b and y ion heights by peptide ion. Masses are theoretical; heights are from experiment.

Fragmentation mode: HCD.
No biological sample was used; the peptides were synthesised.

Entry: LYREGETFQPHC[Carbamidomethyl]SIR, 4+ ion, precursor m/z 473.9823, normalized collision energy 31
mz = 897.436; intensity = 0.08; assignment = y(7) | mz = 849.410; intensity = 0.07; assignment = b(7) | mz = 769.377; intensity = 1.00; assignment = y(6) | mz = 748.362; intensity = 0.09; assignment = b(6) | mz = 672.325; intensity = 0.20; assignment = y(5) | mz = 619.320; intensity = 0.05; assignment = b(5)
mz = 593.946; intensity = 0.73; assignment = y(14)^3 | mz = 573.280; intensity = 0.11; assignment = y(9)^2 | mz = 562.298; intensity = 0.02; assignment = b(4) | mz = 539.591; intensity = 0.18; assignment = y(13)^3 | mz = 535.266; intensity = 0.37; assignment = y(4) | mz = 522.756; intensity = 0.02; assignment = y(8)^2
mz = 449.222; intensity = 0.04; assignment = y(7)^2 | mz = 385.192; intensity = 0.49; assignment = y(6)^2 | mz = 375.235; intensity = 0.08; assignment = y(3) | mz = 336.666; intensity = 0.20; assignment = y(5)^2 | mz = 288.203; intensity = 0.01; assignment = y(2) | mz = 217.132; intensity = 0.02; assignment = b(3)^2
mz = 175.119; intensity = 0.11; assignment = y(1)

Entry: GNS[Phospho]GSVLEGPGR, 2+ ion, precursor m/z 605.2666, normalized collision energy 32
mz = 1038.462; intensity = 0.05; assignment = y(10) | mz = 871.463; intensity = 0.24; assignment = y(9) | mz = 814.442; intensity = 0.20; assignment = y(8) | mz = 727.410; intensity = 0.47; assignment = y(7) | mz = 628.341; intensity = 1.00; assignment = y(6) | mz = 515.257; intensity = 0.67; assignment = y(5)
mz = 386.215; intensity = 0.82; assignment = y(4) | mz = 339.070; intensity = 0.03; assignment = b(3) | mz = 329.193; intensity = 0.15; assignment = y(3) | mz = 232.140; intensity = 0.02; assignment = y(2) | mz = 175.119; intensity = 0.08; assignment = y(1) | mz = 172.072; intensity = 0.08; assignment = b(2)

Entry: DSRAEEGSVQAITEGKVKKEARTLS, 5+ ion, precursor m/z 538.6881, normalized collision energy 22
mz = 931.412; intensity = 0.05; assignment = b(9) | mz = 832.343; intensity = 0.19; assignment = b(8) | mz = 815.978; intensity = 0.03; assignment = y(15)^2 | mz = 745.311; intensity = 0.08; assignment = b(7) | mz = 723.917; intensity = 0.08; assignment = y(13)^2 | mz = 711.062; intensity = 0.11; assignment = y(20)^3
mz = 688.290; intensity = 0.08; assignment = b(6) | mz = 668.048; intensity = 0.35; assignment = y(19)^3 | mz = 649.041; intensity = 0.19; assignment = y(18)^3 | mz = 620.030; intensity = 0.32; assignment = y(17)^3 | mz = 587.007; intensity = 1.00; assignment = y(16)^3 | mz = 565.757; intensity = 0.05; assignment = b(11)^2
mz = 559.247; intensity = 0.11; assignment = b(5) | mz = 544.321; intensity = 0.46; assignment = y(15)^3 | mz = 530.239; intensity = 0.08; assignment = b(10)^2 | mz = 520.642; intensity = 0.11; assignment = y(14)^3 | mz = 482.947; intensity = 0.03; assignment = y(13)^3 | mz = 466.209; intensity = 0.03; assignment = b(9)^2
mz = 416.675; intensity = 0.11; assignment = b(8)^2 | mz = 373.159; intensity = 0.08; assignment = b(7)^2 | mz = 344.648; intensity = 0.11; assignment = b(6)^2 | mz = 280.127; intensity = 0.05; assignment = b(5)^2 | mz = 106.050; intensity = 0.08; assignment = y(1)

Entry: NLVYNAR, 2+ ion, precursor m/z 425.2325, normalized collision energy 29
mz = 735.415; intensity = 0.04; assignment = y(6) | mz = 622.331; intensity = 1.00; assignment = y(5) | mz = 523.262; intensity = 0.87; assignment = y(4) | mz = 360.199; intensity = 0.13; assignment = y(3) | mz = 327.203; intensity = 0.12; assignment = b(3) | mz = 246.156; intensity = 0.26; assignment = y(2)
mz = 228.134; intensity = 0.29; assignment = b(2) | mz = 175.119; intensity = 0.15; assignment = y(1)